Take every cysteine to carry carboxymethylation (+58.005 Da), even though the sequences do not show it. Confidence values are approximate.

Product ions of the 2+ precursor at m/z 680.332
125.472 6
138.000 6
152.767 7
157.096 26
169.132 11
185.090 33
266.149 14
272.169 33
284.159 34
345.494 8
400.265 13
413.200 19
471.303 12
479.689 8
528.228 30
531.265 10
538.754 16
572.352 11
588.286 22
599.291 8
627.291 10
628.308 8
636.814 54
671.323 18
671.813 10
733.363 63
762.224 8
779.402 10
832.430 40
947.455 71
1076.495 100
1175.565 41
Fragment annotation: 272.169 [y2 +PR] | 400.265 [y3 +K] | 471.303 [y4 +A] | 572.352 [y5 +T] | 733.363 [y6 +C] | 832.430 [y7 +V] | 947.455 [y8 +D] | 1076.495 [y9 +E] | 538.754 [y9^2] | 1175.565 [y10 +V] | 588.286 [y10^2] | 636.814 [y11^2 +P] | 185.090 [b2 +SP] | 284.159 [b3 +V] | 413.200 [b4 +E] | 528.228 [b5 +D] | 627.291 [b6 +V] | 266.149 [b3-18] | 157.096 [a2] | 671.323 [prec-18^2] | 671.813 [prec-17^2]
Possible identities:
1. SPVEDVCTAKPR 99%
Monoisotopic mass: 1358.6500 Da
Bond coverage: 10 of 11
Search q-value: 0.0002
Protein's organism: Bos taurus
Order taken from the database: P11-R12

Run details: Sample: Homo sapiens. The protein sample was treated with trypsin for digestion. These spectra were measured on Orbitrap Fusion.